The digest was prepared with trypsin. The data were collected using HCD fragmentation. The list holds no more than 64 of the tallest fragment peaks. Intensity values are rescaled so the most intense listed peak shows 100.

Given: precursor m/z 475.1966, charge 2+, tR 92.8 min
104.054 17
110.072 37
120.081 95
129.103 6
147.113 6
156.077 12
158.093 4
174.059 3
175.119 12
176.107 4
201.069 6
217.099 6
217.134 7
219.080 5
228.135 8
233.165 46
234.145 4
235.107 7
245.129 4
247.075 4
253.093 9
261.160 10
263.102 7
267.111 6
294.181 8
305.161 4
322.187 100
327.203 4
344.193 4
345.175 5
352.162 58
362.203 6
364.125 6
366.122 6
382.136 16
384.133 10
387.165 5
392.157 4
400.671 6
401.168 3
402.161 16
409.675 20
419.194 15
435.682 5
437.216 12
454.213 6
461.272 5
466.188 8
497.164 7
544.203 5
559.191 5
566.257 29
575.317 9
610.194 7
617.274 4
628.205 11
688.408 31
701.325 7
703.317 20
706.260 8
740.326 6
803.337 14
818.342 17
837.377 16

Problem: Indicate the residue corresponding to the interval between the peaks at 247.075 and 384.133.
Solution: The gap is 137.058, which matches histidine (H), residue mass 137.059.

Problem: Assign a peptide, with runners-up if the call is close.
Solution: MDHEDFR (very strong, 99%)

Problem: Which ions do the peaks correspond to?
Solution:
m/z 175.119: y1
m/z 322.187: y2
m/z 437.216: y3
m/z 566.257: y4
m/z 703.317: y5
m/z 352.162: y5^2
m/z 818.342: y6
m/z 409.675: y6^2
m/z 247.075: b2
m/z 384.133: b3
m/z 628.205: b5
m/z 158.093: y1-NH3
m/z 305.161: y2-NH3
m/z 400.671: y6-H2O^2
m/z 366.122: b3-H2O
m/z 610.194: b5-H2O
m/z 219.080: a2
m/z 466.188: p-H2O^2
m/z 235.107: int DF-CO
m/z 253.093: int DH
m/z 263.102: int DF
m/z 267.111: int HE
m/z 364.125: int DHE-H2O
m/z 382.136: int DHE
m/z 497.164: int DHED
m/z 104.054: imm(M)
m/z 110.072: imm(H)
m/z 120.081: imm(F)

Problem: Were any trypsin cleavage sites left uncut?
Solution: No.

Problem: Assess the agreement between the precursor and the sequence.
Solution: m/z calculated: 475.1953. Resulting error: +2.8 ppm.

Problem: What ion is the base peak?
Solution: The ion y2 gives the peak at m/z 322.187; it corresponds to the last 2 residues (FR), charge 1+.